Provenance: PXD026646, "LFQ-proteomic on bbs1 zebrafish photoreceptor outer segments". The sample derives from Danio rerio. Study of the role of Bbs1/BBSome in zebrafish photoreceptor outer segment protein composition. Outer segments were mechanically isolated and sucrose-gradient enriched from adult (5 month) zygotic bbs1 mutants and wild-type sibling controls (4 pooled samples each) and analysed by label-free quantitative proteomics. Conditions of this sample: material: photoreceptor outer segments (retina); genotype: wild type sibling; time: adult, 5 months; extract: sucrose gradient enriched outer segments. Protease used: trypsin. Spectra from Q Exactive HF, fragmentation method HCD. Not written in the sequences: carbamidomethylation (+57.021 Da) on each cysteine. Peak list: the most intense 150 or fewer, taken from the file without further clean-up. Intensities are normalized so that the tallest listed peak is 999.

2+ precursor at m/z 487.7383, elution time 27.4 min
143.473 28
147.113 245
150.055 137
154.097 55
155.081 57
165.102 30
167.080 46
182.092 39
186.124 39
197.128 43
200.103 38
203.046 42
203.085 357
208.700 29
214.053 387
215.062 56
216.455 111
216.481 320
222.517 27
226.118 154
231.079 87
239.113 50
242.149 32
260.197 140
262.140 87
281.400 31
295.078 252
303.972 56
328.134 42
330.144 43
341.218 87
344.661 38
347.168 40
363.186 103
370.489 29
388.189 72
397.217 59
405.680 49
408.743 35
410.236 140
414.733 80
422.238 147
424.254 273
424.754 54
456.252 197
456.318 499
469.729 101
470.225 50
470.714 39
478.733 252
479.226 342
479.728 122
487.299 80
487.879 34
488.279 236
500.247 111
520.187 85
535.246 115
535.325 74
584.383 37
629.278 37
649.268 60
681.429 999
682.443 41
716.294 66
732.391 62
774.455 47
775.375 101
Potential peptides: {"QAFQHTDK": "high, 98%"}
Molecular formula: C42H63N13O14; Calculated mass: 973.4617 Da; Intensity explained: 20%; Bond coverage: 6 of 7; Taxon: Danio rerio; Peptide ends: one end was not made by the enzyme
Interpreted peaks: y1 at 147.113; b2-H2O at 182.092; b2 at 200.103; y2 at 262.140; b3-NH3 at 330.144; b3 at 347.168; y3 at 363.186; y6++ at 388.189; b7-H2O++ at 405.680; parent-H2O++ at 478.733; parent-NH3++ at 479.226; parent-NH3++ 13C at 479.728; y4 at 500.247; y6 at 775.375